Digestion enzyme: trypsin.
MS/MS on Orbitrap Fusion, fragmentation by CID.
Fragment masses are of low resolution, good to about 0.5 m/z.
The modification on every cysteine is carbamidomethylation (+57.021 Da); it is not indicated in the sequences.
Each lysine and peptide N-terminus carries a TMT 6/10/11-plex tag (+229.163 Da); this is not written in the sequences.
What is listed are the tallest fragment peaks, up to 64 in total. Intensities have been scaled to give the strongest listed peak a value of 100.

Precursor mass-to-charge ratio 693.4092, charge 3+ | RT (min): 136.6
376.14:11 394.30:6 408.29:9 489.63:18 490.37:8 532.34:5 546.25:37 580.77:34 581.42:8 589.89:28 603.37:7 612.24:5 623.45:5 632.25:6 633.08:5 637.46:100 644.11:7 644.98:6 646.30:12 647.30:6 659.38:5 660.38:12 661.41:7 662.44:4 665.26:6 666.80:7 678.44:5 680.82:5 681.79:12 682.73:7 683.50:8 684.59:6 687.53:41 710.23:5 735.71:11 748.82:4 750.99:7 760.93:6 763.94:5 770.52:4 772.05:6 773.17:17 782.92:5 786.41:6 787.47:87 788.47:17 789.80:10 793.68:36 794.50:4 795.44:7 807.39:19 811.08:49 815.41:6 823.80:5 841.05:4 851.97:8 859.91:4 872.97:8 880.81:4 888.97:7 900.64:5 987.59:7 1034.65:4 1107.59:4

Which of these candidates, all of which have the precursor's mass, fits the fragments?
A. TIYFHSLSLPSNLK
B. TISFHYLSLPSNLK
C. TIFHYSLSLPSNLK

The answer is B. Series b and y, matched ions: 13 for A, 16 for B and 12 for C.

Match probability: 98%
Identified fragments: 376.14 [y1], 408.29 [b5++], 489.63 [b6++ or y2], 546.25 [b7++], 580.77 [b8-H2O++], 589.89 [b8++], 603.37 [y3], 637.46 [b9-H2O++], 646.30 [b9++], 660.38 [b4-H2O], 678.44 [b4], 687.53 [prec-H2O+++], 787.47 [y5], 788.47 [y5 isotope], 795.44 [b12++], 815.41 [b5], 851.97 [b13++], 900.64 [y6], 987.59 [y7]